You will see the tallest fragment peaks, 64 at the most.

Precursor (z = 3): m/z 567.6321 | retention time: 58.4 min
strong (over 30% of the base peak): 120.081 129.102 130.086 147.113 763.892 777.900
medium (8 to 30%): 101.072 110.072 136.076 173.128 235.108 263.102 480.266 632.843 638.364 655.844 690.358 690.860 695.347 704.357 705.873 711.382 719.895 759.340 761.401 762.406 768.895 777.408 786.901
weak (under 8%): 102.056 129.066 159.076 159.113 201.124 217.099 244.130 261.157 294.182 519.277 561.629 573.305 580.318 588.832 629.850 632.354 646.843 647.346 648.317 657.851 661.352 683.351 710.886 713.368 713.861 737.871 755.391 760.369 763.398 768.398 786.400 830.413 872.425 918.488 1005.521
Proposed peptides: {"FDYVGRSPRELSFK": "good"}
Mods: none; Precursor error: +3.7 ppm; Explained intensity: 56%; Bond coverage: 6 of 13; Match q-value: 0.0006; Protein's organism: Mus musculus; Measured neutral mass: 1699.874 Da; Stretches of unproven order: G5-S12
Annotation: 147.113 y1; 294.182 y2; 588.832 y10^2; 638.364 y11^2; 719.895 y12^2; 480.266 y12^3; 777.408 y13^2; 263.102 b2; 704.357 b12^2; 129.102 y1-H2O; 130.086 y1-NH3; 580.318 y10-NH3^2; 629.850 y11-NH3^2; 710.886 y12-H2O^2; 711.382 y12-NH3^2; 768.398 y13-H2O^2; 695.347 b12-H2O^2; 235.108 a2; 561.629 prec-H2O^3; 173.128 LS-CO internal; 201.124 LS internal; 102.056 E immonium; 120.081 F immonium; 136.076 Y immonium

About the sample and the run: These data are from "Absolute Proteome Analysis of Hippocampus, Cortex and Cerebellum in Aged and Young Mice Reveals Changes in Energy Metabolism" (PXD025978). In terms of species, the sample is from Mus musculus. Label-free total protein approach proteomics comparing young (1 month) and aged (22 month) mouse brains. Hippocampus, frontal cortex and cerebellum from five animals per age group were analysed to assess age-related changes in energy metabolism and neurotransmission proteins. The sample: strain: C57BL/10J; extract: SDS lysate, MED FASP LysC and trypsin digest. Protein cleavage by trypsin. How were the spectra acquired? On Q Exactive HF, using HCD.